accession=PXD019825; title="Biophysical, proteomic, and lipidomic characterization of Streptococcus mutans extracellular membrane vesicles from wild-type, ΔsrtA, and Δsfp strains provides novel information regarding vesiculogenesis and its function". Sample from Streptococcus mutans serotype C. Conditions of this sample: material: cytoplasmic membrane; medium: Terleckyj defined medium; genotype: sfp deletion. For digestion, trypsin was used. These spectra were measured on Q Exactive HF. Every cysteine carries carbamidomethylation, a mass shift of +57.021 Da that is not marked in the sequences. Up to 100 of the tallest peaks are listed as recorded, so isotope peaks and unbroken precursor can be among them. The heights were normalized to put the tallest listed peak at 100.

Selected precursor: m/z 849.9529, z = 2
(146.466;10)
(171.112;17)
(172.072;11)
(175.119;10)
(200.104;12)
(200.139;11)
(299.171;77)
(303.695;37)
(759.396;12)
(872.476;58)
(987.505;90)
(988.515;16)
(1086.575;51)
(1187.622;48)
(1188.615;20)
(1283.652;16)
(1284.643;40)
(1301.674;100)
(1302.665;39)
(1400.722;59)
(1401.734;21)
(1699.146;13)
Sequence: VAQVNTVDINEVLER 0.99
Modifications: none
Molecular formula: C72H123N21O26
Precursor mass error: -2.1 ppm
Share of listed intensity explained: 84%
Backbone bonds with an ion: 9 of 14
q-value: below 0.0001
Taxon: Streptococcus mutans
Precursor neutral mass: 1697.891 Da
Stretches of unproven order: V1-A2, N10-E14
Peak identities: 171.112 (b(2)), 175.119 (y(1)), 200.104 (int AQ), 299.171 (b(3)), 759.396 (y(6)), 872.476 (y(7)), 987.505 (y(8)), 988.515 (y(8) M+1), 1086.575 (y(9)), 1187.622 (y(10)), 1188.615 (y(10) M+1), 1283.652 (y(11)-H2O), 1284.643 (y(11)-NH3), 1301.674 (y(11)), 1400.722 (y(12)), 1401.734 (y(12) M+1)